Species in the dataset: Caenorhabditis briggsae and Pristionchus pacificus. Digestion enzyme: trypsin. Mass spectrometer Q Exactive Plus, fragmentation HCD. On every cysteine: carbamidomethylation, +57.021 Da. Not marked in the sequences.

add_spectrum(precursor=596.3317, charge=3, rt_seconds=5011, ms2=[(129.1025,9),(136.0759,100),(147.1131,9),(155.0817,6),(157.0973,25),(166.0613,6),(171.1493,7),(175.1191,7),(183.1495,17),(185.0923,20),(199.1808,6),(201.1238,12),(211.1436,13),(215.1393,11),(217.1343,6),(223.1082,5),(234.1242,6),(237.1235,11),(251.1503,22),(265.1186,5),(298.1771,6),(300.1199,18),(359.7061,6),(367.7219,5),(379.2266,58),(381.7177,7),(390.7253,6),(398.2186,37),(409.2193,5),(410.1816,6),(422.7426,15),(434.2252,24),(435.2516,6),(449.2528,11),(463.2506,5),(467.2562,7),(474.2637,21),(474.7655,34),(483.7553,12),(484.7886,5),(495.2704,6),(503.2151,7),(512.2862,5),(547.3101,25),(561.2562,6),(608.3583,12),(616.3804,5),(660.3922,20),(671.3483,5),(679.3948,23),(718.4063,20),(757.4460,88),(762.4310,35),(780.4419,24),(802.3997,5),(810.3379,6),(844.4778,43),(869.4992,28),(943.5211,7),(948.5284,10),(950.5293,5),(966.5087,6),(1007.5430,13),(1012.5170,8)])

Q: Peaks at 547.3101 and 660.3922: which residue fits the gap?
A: With a residue mass of 113.0841, leucine or isoleucine (L/I) matches the gap of 113.0821.

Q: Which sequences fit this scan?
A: IHFPLATYSPLISAEK [confident]

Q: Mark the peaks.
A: 136.0759 -> imm(Y), 757.4460 -> y7, 379.2266 -> y7(2+), 844.4778 -> y8, 398.2186 -> b3, 762.4310 -> b7-H2O, 547.3101 -> y5, 157.0973 -> SP-CO internal, 434.2252 -> y4, 780.4419 -> b7, 679.3948 -> b6, 251.1503 -> b2, 660.3922 -> y6, 185.0923 -> SP internal, 183.1495 -> PL-CO internal, 422.7426 -> y8(2+), 211.1436 -> PL internal, 1007.5430 -> y9, 201.1238 -> IS internal, 608.3583 -> b5, 237.1235 -> TY-CO internal, 147.1131 -> y1, 129.1025 -> y1-H2O, 1012.5170 -> b9-H2O, 381.7177 -> b7-H2O(2+), 495.2704 -> b4, 298.1771 -> SPL internal, 390.7253 -> b7(2+), 463.2506 -> b8-H2O(2+), 265.1186 -> TY internal